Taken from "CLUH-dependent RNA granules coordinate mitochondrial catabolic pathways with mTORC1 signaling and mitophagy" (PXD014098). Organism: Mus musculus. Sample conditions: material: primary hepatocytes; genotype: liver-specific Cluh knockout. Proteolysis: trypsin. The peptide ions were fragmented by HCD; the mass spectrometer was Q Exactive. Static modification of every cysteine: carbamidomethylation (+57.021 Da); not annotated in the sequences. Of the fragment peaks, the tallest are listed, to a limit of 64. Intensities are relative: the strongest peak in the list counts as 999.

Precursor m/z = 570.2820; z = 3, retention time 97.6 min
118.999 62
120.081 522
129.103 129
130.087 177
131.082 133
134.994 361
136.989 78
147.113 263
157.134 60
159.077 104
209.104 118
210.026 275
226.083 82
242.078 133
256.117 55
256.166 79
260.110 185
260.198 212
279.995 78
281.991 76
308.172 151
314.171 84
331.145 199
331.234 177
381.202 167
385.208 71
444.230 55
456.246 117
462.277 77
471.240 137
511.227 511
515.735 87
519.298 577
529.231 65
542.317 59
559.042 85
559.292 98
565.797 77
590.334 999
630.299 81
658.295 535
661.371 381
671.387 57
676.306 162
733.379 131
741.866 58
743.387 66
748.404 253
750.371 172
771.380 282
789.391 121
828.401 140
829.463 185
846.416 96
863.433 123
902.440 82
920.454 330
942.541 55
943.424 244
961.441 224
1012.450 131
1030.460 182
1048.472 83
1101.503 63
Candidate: ENERFLGDSAAGMAIK [confident, 99%]
Mods: none
Molecular formula: C72H117N21O25S
Calculated monoisotopic mass: 1707.8250 Da
Share of listed intensity explained: 69%
Backbone bonds with an ion: 12 of 15
Protein's organism: Mus musculus
Order taken from the database: E1-N2, E3-F5
Assigned peaks:
imm. F	120.081
y1-H2O	129.103
y1-NH3	130.087
internal SA-CO	131.082
y1	147.113
internal SA	159.077
b2-H2O	226.083
b4-H2O++	256.117
y2	260.198
internal AAGM	331.145
y3	331.234
y4	462.277
b4-H2O	511.227
b9-H2O++	515.735
y5	519.298
y6	590.334
b5-H2O	658.295
y7	661.371
b5	676.306
y14++	733.379
y8	748.404
b6-H2O	771.380
b6	789.391
b7-H2O	828.401
b7	846.416
y9	863.433
y10-H2O	902.440
y10	920.454
b8-H2O	943.424
b8	961.441
b9-H2O	1030.460
b9	1048.472
b10-H2O	1101.503